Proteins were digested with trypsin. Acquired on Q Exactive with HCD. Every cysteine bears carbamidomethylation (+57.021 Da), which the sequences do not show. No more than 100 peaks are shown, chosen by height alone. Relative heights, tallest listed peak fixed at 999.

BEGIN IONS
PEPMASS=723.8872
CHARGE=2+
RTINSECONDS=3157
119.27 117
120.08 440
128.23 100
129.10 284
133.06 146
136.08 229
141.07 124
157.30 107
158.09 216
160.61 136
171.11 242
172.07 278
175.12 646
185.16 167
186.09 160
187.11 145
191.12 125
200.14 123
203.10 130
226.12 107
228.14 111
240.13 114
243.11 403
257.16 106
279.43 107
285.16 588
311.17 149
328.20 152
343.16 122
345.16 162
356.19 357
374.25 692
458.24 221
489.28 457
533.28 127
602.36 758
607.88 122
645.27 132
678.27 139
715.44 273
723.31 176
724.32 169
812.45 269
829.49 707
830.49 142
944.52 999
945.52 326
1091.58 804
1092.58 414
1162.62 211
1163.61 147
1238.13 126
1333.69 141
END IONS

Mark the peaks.
120.08 -> imm F, 158.09 -> y1-NH3, 171.11 -> b2, 172.07 -> internal GN, 175.12 -> y1, 186.09 -> internal NA, 200.14 -> internal AK, 228.14 -> internal NI, 243.11 -> internal GNA, 257.16 -> a3, 285.16 -> b3, 328.20 -> a4, 343.16 -> internal DNI, 356.19 -> b4, 374.25 -> y3, 489.28 -> y4, 602.36 -> y5, 715.44 -> y6, 812.45 -> y7-NH3, 829.49 -> y7, 830.49 -> y7 isotope, 944.52 -> y8, 945.52 -> y8 isotope, 1091.58 -> y9, 1092.58 -> y9 isotope, 1162.62 -> y10, 1333.69 -> y12

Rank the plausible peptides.
IGNAFDNIIDAKR
Confidence: firm

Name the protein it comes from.
Mitogen-activated protein kinase 4 (MPK4, Q39024), residues 74 to 86; it is shared, with other genes numbering 5.

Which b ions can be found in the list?
b2, b3 and b4.

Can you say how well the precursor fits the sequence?
Theoretical m/z = 723.8886, thus error = -2.0 ppm.

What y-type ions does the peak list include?
y1, y3, y4, y5, y6, y7, y8, y9, y10 and y12.